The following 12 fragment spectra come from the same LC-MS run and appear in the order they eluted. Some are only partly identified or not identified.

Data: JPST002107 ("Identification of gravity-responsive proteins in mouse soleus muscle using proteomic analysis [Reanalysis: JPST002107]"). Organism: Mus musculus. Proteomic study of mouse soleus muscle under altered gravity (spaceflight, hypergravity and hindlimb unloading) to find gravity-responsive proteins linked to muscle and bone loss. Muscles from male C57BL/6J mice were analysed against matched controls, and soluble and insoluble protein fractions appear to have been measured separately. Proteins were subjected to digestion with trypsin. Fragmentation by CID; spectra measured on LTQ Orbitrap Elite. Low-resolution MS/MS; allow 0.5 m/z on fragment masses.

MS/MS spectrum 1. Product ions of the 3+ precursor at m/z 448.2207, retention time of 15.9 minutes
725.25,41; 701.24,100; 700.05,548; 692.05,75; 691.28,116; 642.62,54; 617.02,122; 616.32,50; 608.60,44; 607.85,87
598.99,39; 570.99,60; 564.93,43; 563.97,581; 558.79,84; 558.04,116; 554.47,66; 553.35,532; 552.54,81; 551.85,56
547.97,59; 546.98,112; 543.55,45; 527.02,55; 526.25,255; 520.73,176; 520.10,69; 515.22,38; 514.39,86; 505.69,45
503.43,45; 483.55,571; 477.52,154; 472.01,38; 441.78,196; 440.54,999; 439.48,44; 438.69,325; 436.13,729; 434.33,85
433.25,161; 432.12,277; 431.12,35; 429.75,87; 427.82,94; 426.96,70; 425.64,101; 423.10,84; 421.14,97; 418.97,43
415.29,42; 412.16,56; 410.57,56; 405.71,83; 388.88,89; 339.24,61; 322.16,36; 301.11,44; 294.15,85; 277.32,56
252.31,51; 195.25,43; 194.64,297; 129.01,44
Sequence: none found
Neutral mass: 1341.640 Da

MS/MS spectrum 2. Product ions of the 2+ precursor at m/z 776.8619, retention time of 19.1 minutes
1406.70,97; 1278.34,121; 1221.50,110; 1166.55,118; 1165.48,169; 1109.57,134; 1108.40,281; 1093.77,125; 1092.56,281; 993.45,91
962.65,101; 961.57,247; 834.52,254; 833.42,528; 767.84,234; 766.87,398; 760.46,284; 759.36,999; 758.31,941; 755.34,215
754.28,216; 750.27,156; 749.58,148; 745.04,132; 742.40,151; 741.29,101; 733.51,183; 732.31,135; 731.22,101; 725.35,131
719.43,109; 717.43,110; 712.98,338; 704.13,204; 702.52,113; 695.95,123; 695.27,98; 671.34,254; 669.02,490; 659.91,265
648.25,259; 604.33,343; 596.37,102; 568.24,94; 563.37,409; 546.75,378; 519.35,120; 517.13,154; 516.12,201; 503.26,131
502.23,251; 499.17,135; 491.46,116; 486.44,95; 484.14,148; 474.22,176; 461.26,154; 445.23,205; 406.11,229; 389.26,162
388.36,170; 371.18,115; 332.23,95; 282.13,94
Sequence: unassigned
Neutral mass: 1551.709 Da

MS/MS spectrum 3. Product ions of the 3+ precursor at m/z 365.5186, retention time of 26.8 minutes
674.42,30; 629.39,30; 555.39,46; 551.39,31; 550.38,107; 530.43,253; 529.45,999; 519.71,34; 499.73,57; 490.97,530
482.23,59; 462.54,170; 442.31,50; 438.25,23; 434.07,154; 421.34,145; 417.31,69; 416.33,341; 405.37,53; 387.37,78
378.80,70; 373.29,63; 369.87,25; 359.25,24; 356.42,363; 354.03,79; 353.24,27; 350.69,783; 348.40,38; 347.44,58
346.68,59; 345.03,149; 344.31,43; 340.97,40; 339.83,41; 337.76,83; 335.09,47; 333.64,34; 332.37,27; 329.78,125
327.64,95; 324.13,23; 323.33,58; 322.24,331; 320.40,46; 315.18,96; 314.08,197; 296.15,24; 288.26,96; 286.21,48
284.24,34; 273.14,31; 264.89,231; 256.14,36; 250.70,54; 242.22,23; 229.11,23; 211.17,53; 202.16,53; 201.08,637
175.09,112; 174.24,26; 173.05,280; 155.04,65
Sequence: (cam)-GGNMKEVFR
Conf.: 0.40
Other possibilities: GGNM(cam)KEVFR (prob. 0.30); none of these (prob. 0.30)
Same sequence; the site is what is uncertain.
Neutral mass: 1093.534 Da
Ions assigned, assuming the first:
y1+: 175.09
b3+: 286.21
y2+: 322.24
y8+++: 327.64
b6++: 337.76
y3+: 421.34
y7++: 462.54
y8++: 490.97
y4+: 550.38
y4+ iso1: 551.39
b6+: 674.42

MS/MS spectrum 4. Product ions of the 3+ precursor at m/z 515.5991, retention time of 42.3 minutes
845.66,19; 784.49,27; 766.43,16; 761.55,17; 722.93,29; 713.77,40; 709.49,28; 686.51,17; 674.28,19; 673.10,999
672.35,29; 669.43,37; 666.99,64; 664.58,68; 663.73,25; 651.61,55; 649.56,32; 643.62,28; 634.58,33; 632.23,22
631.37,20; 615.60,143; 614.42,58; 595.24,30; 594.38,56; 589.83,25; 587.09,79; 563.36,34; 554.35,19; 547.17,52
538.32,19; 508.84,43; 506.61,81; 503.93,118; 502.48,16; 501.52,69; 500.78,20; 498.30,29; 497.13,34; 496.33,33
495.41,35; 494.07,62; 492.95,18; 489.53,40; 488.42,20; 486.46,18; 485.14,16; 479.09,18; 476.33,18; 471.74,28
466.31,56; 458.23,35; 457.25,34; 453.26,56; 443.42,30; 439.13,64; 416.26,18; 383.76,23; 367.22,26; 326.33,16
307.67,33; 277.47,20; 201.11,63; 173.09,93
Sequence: TVDGPSGKLWR(cit)DGR
Conf.: 0.25
Other possibilities: TVDGPSGKLWRDGR(cit) (prob. 0.05); none of these (prob. 0.70)
Same sequence; the site is what is uncertain.
Neutral mass: 1543.775 Da
Ions assigned, assuming the first:
a2+: 173.09
b2+: 201.11
y7++: 466.31
y4+: 503.93
y11++: 615.60
y5-H2O+: 672.35
y12++: 673.10

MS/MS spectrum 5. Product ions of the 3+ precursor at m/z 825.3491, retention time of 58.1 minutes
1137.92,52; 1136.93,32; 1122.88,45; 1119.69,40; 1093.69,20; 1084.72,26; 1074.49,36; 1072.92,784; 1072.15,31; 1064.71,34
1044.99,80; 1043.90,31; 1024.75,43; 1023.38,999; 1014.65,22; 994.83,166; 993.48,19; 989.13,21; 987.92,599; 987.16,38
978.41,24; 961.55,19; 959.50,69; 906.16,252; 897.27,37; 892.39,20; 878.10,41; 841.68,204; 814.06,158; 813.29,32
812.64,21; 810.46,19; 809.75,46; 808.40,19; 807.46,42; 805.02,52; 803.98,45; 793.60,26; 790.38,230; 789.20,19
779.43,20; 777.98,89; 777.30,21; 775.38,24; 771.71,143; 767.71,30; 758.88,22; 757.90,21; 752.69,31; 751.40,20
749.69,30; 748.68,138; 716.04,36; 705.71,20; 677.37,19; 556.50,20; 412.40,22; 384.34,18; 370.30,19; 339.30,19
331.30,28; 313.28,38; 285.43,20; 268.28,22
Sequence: GSSVVAYEGQSWH(cam)DYC(cam)FHC(cam)K
Conf.: 0.30
Other possibilities: GSSVVAYEGQSWHDYC(cam)FH(cam)C(cam)K (prob. 0.30); GSSVVAYEGQSWHD(cam)YC(cam)FHC(cam)K (prob. 0.10); none of these (prob. 0.30)
Same sequence; the site is what is uncertain.
Neutral mass: 2473.025 Da
Ions assigned, assuming the first:
b4+: 331.30
y10++ or y17+++: 748.68
y5+: 751.40
b8-H2O+: 775.38
y12++: 841.68
y13++: 906.16
b10+: 978.41
y15++: 1023.38
y16++: 1072.92

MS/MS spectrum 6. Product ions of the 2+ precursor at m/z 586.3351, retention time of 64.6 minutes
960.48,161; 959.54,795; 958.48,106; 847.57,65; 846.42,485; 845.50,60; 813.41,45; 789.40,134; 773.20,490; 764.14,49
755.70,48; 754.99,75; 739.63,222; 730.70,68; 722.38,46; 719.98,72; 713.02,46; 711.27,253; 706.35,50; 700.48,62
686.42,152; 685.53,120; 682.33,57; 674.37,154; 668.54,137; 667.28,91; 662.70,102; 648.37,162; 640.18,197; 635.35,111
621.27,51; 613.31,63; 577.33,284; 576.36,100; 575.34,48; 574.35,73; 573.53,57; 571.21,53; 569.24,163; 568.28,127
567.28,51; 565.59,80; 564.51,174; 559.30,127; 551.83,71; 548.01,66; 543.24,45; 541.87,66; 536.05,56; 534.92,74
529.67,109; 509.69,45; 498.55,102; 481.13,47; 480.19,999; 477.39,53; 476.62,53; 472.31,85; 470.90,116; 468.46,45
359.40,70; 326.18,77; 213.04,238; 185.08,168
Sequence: LVLGDN(deam)SLAIR
Conf.: 0.99
Mods: deamidation on N6
Neutral mass: 1170.656 Da
Order not shown by the fragments: L1-V2, A9-R11
Ions assigned:
a2+: 185.08
b2+: 213.04
b3+: 326.18
y4+: 472.31
y9++ or b5-H2O+: 480.19
y5+: 559.30
p-H2O++: 577.33
b6+: 613.31
y6+: 674.37
b7-H2O+: 682.33
b7+: 700.48
y7+: 789.40
b8+: 813.41
y8+: 846.42
y8+ iso1: 847.57
y9+: 959.54
y9+ iso1: 960.48

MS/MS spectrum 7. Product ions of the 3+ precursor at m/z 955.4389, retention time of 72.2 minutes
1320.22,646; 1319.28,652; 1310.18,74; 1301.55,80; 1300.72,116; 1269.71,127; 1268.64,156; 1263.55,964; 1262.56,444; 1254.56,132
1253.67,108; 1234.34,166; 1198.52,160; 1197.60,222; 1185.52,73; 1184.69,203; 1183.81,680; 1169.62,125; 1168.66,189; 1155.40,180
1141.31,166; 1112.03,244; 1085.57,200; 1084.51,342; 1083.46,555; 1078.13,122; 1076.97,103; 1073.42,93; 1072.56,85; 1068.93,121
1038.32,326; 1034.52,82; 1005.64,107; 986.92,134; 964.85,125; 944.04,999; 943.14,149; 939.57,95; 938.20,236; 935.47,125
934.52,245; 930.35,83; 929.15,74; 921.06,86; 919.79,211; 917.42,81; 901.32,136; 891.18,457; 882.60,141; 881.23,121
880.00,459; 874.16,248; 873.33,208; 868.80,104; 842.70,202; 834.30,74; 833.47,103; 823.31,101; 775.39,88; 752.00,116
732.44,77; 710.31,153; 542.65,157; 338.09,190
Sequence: QVIGTGSFFPK(cam)GEDFYC(cam)VTC(cam)HETK
Conf.: 0.55
Other possibilities: QVIGTGSFFPKGE(cam)DFYC(cam)VTC(cam)HETK (prob. 0.05); QVIGTGSFFPKGED(cam)FYC(cam)VTC(cam)HETK (prob. 0.05); none of these (prob. 0.35)
Same sequence; the site is what is uncertain.
Neutral mass: 2863.295 Da
Ions assigned, assuming the first:
b14-H2O++: 752.00
y6+: 775.39
y13++ or y20+++: 823.31
b22+++: 873.33
y22+++: 880.00
y15++: 964.85
y8+ or b10+: 1034.52
y16++: 1038.32
y18++: 1155.40
y19++: 1183.81
y9+: 1197.60
y9+ iso1: 1198.52
y20++: 1234.34
y21++: 1262.56
y22-H2O++: 1310.18
y22++: 1319.28

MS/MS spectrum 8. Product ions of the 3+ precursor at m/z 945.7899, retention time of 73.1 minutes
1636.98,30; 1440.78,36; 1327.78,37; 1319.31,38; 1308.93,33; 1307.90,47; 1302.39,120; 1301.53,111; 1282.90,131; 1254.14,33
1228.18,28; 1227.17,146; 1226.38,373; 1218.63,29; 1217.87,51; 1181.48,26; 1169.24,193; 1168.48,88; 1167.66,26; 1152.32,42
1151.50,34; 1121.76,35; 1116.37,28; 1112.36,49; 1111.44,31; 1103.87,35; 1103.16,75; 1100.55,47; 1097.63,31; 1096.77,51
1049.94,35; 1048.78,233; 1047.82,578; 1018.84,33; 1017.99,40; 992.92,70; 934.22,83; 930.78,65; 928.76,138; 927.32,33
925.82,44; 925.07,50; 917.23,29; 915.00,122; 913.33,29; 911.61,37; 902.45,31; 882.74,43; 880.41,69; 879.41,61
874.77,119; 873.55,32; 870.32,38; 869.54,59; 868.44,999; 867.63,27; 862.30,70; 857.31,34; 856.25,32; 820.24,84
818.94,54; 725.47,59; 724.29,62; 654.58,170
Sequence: EAALN(deam)NQPMQVMAEPSNEPAPALFHK
Conf.: 0.30
Other possibilities: EAALNNQPMQVMAEPSN(deam)EPAPALFHK (prob. 0.20); EAALNN(deam)QPMQVMAEPSNEPAPALFHK (prob. 0.15); EAALNNQ(deam)PMQVMAEPSNEPAPALFHK (prob. 0.10); none of these (prob. 0.25)
Same sequence; the site is what is uncertain.
Neutral mass: 2834.348 Da
Ions assigned, assuming the first:
y12++: 654.58
b7-H2O+: 724.29
y15++: 820.24
y8+: 880.41
y19++: 1047.82
y21++: 1168.48
y22++: 1226.38
y23++: 1282.90

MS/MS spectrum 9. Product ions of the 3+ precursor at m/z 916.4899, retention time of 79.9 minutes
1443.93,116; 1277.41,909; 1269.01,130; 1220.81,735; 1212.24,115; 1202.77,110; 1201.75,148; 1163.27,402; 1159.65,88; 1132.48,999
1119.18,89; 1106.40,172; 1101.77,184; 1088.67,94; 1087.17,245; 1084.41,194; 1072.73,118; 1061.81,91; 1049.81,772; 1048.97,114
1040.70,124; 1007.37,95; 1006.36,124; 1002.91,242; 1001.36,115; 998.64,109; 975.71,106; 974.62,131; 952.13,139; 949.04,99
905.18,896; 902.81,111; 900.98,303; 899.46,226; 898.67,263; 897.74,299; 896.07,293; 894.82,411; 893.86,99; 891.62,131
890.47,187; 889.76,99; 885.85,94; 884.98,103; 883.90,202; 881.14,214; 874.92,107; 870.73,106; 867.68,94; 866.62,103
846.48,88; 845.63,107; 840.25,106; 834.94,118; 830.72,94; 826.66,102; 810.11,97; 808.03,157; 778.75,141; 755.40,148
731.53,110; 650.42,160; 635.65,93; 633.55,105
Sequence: GHLDNISNN(deam)LLIGAINIENGKANSVR
Conf.: 0.50
Other possibilities: GHLDNISNNLLIGAINIEN(deam)GKANSVR (prob. 0.25); GHLDNISNNLLIGAIN(deam)IENGKANSVR (prob. 0.10); GHLDNISN(deam)NLLIGAINIENGKANSVR (prob. 0.10)
Same sequence; the site is what is uncertain.
Neutral mass: 2746.448 Da
Ions assigned, assuming the first:
b6+: 650.42
y7+: 731.53
y15++: 778.75
y8+: 845.63
y18++: 949.04
b18++: 952.13
y9+: 974.62
y19++: 1006.36
y20++: 1049.81
b21++: 1101.77
y21++: 1106.40
y22++: 1163.27
y11+: 1201.75
y11+ iso1: 1202.77
y23++: 1220.81
y24++: 1277.41

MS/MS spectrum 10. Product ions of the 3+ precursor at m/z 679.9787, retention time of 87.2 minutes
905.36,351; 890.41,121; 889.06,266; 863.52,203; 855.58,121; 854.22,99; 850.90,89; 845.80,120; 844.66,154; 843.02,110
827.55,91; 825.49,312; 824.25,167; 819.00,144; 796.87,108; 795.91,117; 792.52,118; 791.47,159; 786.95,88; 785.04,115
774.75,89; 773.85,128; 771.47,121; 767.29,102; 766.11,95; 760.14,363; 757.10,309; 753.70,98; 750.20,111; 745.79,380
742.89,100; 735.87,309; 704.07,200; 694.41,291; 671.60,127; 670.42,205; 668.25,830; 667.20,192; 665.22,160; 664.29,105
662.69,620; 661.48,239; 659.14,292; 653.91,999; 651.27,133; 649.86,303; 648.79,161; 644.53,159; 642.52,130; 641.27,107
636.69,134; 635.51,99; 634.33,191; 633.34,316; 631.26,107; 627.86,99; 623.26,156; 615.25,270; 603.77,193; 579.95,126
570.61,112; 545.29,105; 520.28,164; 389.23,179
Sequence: (cam)-YFDSFGDLSSASAIMGNAK
Conf.: 0.35
Other possibilities: none of these (prob. 0.65)
Neutral mass: 2036.914 Da
Ions assigned:
y4+: 389.23
y5+: 520.28
b9++: 545.29
y6+: 633.34
y14++: 661.48
b12++: 668.25
b14++: 760.14
y8+: 791.47
b15++: 825.49

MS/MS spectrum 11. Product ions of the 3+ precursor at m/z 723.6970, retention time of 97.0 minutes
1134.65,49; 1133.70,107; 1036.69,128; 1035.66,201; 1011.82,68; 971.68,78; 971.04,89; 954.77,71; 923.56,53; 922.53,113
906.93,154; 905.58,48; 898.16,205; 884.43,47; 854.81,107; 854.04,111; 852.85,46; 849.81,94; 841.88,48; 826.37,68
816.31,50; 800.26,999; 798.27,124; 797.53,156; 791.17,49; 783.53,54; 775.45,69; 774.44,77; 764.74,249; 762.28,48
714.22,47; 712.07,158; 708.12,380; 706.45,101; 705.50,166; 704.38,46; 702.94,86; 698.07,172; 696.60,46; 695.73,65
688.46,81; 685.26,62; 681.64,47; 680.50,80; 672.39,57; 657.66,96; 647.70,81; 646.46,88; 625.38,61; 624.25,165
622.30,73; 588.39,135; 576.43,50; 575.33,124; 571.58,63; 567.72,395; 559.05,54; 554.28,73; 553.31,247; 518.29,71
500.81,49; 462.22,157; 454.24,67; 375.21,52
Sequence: KIEFEQFLPMMQ(deam)AISNNK
Conf.: 0.55
Other possibilities: KIEFEQFLPMMQAISNNK picked at isotope +1 (prob. 0.10); none of these (prob. 0.35)
Neutral mass: 2168.069 Da
Ions assigned, assuming the first:
y3+: 375.21
y4+: 462.22
y10++: 567.72
y5+: 575.33
y5+ iso1: 576.43
y6+: 646.46
y12++ or b11++: 698.07
b13++: 798.27
y14++: 826.37
b15++: 898.16
b7-NH3+: 905.58
b7+: 922.53
b7+ iso1: 923.56
b8+: 1035.66
b8+ iso1: 1036.69

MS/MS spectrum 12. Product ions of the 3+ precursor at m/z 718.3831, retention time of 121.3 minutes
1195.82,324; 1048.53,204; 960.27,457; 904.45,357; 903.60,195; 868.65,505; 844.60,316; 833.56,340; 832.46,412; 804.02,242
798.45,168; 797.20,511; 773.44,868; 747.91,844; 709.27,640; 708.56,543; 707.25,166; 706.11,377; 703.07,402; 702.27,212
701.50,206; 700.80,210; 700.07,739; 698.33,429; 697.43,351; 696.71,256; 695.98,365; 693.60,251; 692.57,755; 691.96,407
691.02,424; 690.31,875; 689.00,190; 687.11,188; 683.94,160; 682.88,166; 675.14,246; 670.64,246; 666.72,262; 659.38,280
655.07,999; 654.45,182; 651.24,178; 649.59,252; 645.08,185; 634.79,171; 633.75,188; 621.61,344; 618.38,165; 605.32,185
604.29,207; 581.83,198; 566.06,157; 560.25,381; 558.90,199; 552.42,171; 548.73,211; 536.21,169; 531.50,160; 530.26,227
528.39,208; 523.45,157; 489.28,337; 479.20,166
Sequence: TDAAVSFAK(carb)DFLAGGVAAAISK
Conf.: 0.85
Other possibilities: none of these (prob. 0.15)
Mods: carbamylation on K9
Neutral mass: 2152.127 Da
Order not shown by the fragments: T1-A8, K9-F11, I20-K22
Ions assigned:
y11++: 479.20
y5+: 489.28
y6+: 560.25
y7+: 659.38
b13++: 691.02
y14++: 695.98
b15++: 747.91
y9+: 773.44
b16++: 797.20
y10+: 844.60
b18++: 868.65
b19++: 904.45